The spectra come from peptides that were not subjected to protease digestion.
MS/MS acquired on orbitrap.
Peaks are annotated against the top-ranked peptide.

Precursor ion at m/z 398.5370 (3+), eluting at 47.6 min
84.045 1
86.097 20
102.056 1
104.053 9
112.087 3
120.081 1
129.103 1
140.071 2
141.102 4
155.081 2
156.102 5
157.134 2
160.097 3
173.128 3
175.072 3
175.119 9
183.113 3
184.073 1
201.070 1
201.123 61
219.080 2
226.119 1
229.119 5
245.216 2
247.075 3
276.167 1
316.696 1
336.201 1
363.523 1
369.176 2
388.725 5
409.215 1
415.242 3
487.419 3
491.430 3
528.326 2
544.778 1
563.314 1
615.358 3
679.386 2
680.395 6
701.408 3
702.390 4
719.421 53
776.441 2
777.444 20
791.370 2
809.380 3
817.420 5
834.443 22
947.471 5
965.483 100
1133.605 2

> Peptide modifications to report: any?
No, none to report.

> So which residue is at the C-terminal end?
Arginine, symbol R.

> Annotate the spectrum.
175.119  y1+
316.696  y5++
719.421  y6+
834.443  y7+
965.483  y8+
229.119  b2+
415.242  y3-NH3+
528.326  y4-NH3+
615.358  y5-NH3+
701.408  y6-H2O+
702.390  y6-NH3+
817.420  y7-NH3+
409.215  y7-NH3++
947.471  y8-H2O+
201.123  a2+
175.072  internal SS
219.080  internal MD-CO
247.075  internal MD
86.097  L/I immonium
104.053  M immonium
112.087  R-NH3 immonium

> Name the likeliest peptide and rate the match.
DIMDSSLTRR [near certain]

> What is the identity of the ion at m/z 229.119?
The signal at m/z 229.119 corresponds to b2+, namely the first 2 residues (DI), charge 1+.

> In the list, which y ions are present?
y1, y5, y6, y7 and y8.